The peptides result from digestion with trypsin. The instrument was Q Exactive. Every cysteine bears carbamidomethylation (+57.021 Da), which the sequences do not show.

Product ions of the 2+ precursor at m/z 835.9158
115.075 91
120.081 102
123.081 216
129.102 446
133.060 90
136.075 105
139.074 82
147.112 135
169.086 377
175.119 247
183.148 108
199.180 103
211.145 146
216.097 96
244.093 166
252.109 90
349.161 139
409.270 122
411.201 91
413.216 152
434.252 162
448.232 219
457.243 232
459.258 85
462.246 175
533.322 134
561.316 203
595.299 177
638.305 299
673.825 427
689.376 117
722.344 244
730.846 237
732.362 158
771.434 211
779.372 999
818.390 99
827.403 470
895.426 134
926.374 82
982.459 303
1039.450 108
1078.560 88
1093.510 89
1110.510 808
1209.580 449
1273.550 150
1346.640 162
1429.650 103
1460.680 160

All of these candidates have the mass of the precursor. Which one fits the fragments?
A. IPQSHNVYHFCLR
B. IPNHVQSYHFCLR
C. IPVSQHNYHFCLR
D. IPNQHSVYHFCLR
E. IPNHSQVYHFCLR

Candidate B: IPNHVQSYHFCLR.

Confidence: very strong
Identified fragments:
120.081 → immonium F
136.075 → immonium Y
175.119 → y1
183.148 → a2
211.145 → b2
216.097 → int. QS
252.109 → int. NH
349.161 → int. PNH
434.252 → a4
448.232 → y3
462.246 → b4
533.322 → a5
561.316 → b5
595.299 → y4
673.825 → y10(2+)
689.376 → b6
722.344 → y11-17(2+)
730.846 → y11(2+)
732.362 → y5
779.372 → y12(2+)
827.403 → p-17(2+)
895.426 → y6
982.459 → y7
1110.510 → y8
1209.580 → y9
1346.640 → y10
1460.680 → y11